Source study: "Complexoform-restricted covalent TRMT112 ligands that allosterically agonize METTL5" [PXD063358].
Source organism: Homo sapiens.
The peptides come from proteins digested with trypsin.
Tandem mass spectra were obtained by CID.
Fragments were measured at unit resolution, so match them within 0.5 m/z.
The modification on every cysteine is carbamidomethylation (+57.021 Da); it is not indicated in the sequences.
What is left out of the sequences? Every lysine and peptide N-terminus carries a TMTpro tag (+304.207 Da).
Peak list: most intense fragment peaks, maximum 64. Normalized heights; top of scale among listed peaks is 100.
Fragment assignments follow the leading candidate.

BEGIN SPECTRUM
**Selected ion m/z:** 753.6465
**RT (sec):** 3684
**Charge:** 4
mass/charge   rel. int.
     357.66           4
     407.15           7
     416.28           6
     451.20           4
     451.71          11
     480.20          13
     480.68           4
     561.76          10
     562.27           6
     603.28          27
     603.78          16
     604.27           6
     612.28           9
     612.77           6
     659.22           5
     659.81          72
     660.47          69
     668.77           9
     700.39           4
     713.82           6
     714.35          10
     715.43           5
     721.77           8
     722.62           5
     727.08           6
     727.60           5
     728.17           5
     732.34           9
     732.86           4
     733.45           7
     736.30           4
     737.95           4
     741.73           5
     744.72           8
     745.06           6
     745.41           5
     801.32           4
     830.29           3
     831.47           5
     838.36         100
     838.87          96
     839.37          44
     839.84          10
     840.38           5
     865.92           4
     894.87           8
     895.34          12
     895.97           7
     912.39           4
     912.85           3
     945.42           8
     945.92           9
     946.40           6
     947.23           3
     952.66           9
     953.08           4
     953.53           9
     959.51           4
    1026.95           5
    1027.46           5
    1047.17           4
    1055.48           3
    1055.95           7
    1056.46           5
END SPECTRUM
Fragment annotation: 714.35 is y6 | 801.32 is y7 +S | 838.36 is y15²⁺ | 895.34 is y16²⁺ +I | 945.92 is y17²⁺ +T | 1055.48 is y19²⁺ +GY | 732.34 is b4 | 831.47 is b5 +V | 959.51 is b7 +AG | 603.28 is a3
Ranked matches:
1) TPQTVAGYTIPPGHQVCVSPTVNQR (prob. 0.90)
Modifications: only the fixed ones
Calculated mass: 3010.5619 Da
Error: -1.7 ppm
Matched intensity: 23%
Measured neutral mass: 3010.557 Da
Order taken from the database: T1-T4, P11-V18, P20-R25